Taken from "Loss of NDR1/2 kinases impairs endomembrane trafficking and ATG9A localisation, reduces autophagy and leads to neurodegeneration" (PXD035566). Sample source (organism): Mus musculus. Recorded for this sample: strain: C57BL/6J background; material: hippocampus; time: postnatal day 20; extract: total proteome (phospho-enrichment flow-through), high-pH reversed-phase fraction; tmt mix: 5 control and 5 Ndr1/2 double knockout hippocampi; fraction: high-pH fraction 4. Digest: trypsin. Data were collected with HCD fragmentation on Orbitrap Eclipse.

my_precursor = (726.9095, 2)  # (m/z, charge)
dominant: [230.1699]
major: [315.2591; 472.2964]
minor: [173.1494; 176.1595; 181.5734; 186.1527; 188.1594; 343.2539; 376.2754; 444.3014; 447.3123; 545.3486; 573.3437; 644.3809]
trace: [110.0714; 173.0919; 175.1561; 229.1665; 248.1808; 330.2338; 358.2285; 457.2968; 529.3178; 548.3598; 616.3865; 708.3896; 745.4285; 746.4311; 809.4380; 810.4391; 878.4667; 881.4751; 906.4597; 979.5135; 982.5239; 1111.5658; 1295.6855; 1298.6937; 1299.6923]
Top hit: [TMT6plex]-LETATC[Carbamidomethyl]TAK[TMT6plex] (confidence 0.99)
Precursor mass error: -1.0 ppm; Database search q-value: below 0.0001; From protein: Probable phospholipid-transporting ATPase IIA (Atp9a, O70228); Taxon: Mus musculus; Observed mass: 1451.804 Da; Residues whose order the peaks leave open: none
What each peak is: 230.1699 -> whole tag, 472.2964 -> b2+, 315.2591 -> a1+, 343.2539 -> b1+, 376.2754 -> y1+, 573.3437 -> b3+, 447.3123 -> y2+, 444.3014 -> a2+, 644.3809 -> b4+, 545.3486 -> a3+, 708.3896 -> y4+, 548.3598 -> y3+, 745.4285 -> b5+, 809.4380 -> y5+, 616.3865 -> a4+